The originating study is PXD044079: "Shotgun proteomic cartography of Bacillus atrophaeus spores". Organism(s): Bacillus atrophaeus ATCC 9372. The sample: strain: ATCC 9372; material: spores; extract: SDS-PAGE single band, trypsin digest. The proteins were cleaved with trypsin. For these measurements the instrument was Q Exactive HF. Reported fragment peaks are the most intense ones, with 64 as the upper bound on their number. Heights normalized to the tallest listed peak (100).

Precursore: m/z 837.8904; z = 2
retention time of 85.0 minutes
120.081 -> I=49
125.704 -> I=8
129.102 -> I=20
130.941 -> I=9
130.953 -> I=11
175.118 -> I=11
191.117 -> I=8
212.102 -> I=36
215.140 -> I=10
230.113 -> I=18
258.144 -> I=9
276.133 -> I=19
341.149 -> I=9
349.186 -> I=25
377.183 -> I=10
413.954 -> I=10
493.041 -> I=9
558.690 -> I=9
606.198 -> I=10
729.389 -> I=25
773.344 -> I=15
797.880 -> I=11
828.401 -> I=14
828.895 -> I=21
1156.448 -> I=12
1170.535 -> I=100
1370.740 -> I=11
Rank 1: ASAFQPNDDGPWIEK
P(correct): 90%
Calculated mass: 1673.7686 Da | Mass error: -1.4 ppm | Bond coverage: 4 of 14 | From protein: asparagine synthase (glutamine-hydrolyzing) (BATR1942_03010, A0ABM5LV99) | Protein's organism: Bacillus atrophaeus | Measured neutral mass: 1673.766 Da | Order not shown by the fragments: A1-A3, P6-D9, G10-K15
Explained peaks: 1170.535 is y10, 120.081 is imm F, 212.102 is b3-18, 729.389 is y6, 349.186 is a4, 828.895 is precursor-18^2, 129.102 is y1-18, 276.133 is int(FQ), 230.113 is b3, 377.183 is b4, 258.144 is y2-18